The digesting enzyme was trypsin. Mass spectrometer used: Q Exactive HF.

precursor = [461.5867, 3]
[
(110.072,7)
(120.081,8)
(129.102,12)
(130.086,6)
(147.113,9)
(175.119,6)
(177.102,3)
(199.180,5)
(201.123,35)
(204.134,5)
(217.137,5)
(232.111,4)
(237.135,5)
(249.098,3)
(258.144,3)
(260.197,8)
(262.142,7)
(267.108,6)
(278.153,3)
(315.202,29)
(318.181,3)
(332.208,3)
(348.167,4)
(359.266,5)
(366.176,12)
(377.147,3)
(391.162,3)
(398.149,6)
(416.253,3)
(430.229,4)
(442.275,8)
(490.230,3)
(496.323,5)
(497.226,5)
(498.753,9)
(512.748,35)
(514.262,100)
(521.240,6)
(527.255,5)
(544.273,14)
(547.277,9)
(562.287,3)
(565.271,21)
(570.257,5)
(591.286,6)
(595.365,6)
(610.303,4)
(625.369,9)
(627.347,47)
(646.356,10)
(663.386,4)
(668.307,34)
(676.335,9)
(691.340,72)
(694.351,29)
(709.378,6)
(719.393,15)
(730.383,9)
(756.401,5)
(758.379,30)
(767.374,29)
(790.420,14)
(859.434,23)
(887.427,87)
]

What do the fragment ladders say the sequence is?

The 3+ precursor ion, m/z 461.5867, has neutral mass 1381.738 Da.

From a start of water plus a proton (19.018), the y ions read from the C-terminal end:
y1 147.113: +128.095 = K
y2 260.197: +113.084 = L/I
y3 359.266: +99.069 = V
y4 496.323: +137.057 = H
y5 625.369: +129.046 = E
y6 756.401: +131.032 = M
What is left from the last y ion to MH+: 626.34 = a gap (residues unknown)

The b ions, taken from the N-terminus, build up from a proton (1.007):
b? 514.262: +513.255 = a gap (residues unknown)
b? 627.347: +113.085 = L/I
b? 758.379: +131.032 = M
b? 887.427: +129.048 = E

Combined: <513.255>LMEHVLK. These steps give only the mass of each gap. Leu and Ile weigh the same, so both are written L.

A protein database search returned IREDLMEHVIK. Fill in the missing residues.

513.255 Da is IRED, whose residues add up to 513.255.
Peptide mass: 1381.739 Da (calculated).

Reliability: high
Fragment assignments:
- 110.072: immonium H
- 129.102: y1-H2O
- 130.086: y1-NH3
- 147.113: y1
- 237.135: internal HV
- 249.098: internal EH-H2O
- 260.197: y2
- 267.108: internal EH
- 348.167: internal EHV-H2O
- 359.266: y3
- 366.176: internal EHV
- 398.149: internal MEH
- 496.323: y4
- 512.748: b8++
- 514.262: b4
- 562.287: b9++
- 610.303: b10-NH3++
- 625.369: y5
- 627.347: b5
- 756.401: y6
- 758.379: b6
- 859.434: a7
- 887.427: b7